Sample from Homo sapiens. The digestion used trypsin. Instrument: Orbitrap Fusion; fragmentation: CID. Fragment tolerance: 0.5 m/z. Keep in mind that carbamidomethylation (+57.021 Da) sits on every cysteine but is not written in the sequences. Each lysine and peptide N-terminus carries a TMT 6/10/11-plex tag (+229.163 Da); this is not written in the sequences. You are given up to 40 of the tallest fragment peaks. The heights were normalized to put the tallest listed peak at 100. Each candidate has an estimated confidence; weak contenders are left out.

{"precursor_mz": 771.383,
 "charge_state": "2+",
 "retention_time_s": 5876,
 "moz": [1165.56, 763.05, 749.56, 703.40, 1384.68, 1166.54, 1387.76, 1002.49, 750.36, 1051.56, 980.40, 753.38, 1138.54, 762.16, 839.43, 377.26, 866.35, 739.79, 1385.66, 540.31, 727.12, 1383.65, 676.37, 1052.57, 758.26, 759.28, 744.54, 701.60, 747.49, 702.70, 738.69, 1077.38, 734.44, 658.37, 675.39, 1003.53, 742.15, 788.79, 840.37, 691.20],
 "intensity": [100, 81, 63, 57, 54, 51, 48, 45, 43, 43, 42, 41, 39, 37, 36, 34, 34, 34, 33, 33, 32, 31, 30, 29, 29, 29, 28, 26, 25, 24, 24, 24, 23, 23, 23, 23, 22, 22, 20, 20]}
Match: FYYYNASTQR - almost certain
Modified residues: only the fixed ones | Monoisotopic mass: 1540.7513 Da | Matched intensity: 48% | Cleavages seen: 7 of 9 | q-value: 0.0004 | Protein match: Rho GTPase-activating protein 39 (ARHGAP39, Q9C0H5) | Order taken from the database: T8-R10
Assignments:
377.26 b(1)
540.31 b(2)
658.37 y(6)-H2O
675.39 a(3)
676.37 y(6)
703.40 b(3)
762.16 precursor-H2O++
839.43 y(7)
840.37 y(7) M+1
866.35 b(4)
980.40 b(5)
1002.49 y(8)
1003.53 y(8) M+1
1051.56 b(6)
1052.57 b(6) M+1
1138.54 b(7)
1165.56 y(9)
1166.54 y(9) M+1